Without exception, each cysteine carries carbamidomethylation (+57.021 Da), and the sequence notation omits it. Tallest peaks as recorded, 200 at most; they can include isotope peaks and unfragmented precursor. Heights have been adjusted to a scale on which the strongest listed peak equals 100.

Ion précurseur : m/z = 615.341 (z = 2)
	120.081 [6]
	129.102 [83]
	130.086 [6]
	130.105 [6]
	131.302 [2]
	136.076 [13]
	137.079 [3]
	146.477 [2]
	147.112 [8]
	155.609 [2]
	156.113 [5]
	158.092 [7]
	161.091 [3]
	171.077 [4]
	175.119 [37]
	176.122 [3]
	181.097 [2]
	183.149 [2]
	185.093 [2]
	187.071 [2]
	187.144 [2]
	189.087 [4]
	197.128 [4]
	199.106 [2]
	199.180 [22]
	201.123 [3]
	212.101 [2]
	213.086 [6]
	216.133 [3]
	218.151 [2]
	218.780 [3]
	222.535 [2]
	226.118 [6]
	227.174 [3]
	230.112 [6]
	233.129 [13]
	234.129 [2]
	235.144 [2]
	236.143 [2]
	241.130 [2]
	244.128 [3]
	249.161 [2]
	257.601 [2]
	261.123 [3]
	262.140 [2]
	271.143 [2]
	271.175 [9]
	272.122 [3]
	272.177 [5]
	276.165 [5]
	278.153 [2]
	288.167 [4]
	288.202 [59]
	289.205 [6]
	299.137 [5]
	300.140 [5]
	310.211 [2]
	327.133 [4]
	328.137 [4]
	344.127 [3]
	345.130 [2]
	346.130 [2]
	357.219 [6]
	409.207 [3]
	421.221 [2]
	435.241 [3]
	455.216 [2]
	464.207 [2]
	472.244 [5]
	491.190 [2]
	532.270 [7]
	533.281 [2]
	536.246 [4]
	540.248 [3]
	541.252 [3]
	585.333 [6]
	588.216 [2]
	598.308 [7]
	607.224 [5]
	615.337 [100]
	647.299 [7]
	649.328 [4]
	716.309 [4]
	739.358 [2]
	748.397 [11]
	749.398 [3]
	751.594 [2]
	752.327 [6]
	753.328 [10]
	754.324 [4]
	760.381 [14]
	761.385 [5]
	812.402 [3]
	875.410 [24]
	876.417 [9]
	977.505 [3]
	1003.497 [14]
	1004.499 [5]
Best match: IIKDLDEDIR
Estimated confidence: 0.99
Alternatives: none found
Molecular formula: C53H92N14O19
Bond coverage: 7 of 9
Protein: Hypoxanthine phosphoribosyltransferase (hpt, B4EU98)
Organism: Proteus mirabilis
Residues whose order the peaks leave open: E7-D8
Peak assignments:
- y1-NH3, 158.09
- y1, 175.12
- y1 M+1, 176.12
- a2, 199.18
- b2, 227.17
- y2-NH3, 271.18
- y2, 288.20
- y2 M+1, 289.21
- y4, 532.27
- precursor^2, 615.34
- y5, 647.30
- y6, 760.38
- y6 M+1, 761.39
- y7, 875.41
- y7 M+1, 876.42
- y8, 1003.50
- y8 M+1, 1004.50

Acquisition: Organisms in this study: Candida albicans and Proteus mirabilis HI4320. Sample conditions: strain: HI4320; medium: KBM cell culture medium; treatment: none (unconditioned medium); time: 5 h. enzyme=trypsin. Tandem mass spectra were obtained on Q Exactive HF.